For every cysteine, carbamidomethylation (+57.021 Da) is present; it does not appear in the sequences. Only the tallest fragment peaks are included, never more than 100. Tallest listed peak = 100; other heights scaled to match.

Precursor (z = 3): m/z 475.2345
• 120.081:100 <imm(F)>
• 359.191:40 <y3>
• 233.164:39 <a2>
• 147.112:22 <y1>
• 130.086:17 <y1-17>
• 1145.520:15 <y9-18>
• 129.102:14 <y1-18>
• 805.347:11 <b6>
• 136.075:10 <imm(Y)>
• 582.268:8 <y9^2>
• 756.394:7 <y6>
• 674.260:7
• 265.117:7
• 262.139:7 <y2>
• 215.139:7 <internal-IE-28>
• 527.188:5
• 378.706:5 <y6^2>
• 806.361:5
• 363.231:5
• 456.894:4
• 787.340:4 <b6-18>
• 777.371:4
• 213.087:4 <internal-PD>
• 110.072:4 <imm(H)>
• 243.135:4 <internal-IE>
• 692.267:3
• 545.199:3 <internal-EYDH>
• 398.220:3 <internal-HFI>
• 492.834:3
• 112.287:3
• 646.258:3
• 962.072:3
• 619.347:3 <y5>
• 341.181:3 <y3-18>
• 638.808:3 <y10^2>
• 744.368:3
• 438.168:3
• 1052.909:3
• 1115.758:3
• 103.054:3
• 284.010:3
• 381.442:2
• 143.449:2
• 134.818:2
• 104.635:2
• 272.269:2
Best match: FIEYDHFIPDK - firm
Modified residues: none
Molecular formula: C69H94N14O19
Calculated mass: 1422.6820 Da
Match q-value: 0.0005
Organism: Flavobacterium johnsoniae
Measured neutral mass: 1422.682 Da
Order taken from the database: E3-D5, F7-I8

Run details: Sample origin: Flavobacterium johnsoniae. Sample conditions: strain: CJ1827 (streptomycin-resistant derivative of ATCC 17061); material: cell lysate; medium: Casitone Yeast Extract (CYE); extract: anti-GFP co-immunoprecipitation after DSSO cross-linking. Peptides were produced with trypsin as the protease. Instrument = Q Exactive Plus. The peak lists were processed by MaxQuant, which moves fragments of known charge to their 1+ m/z.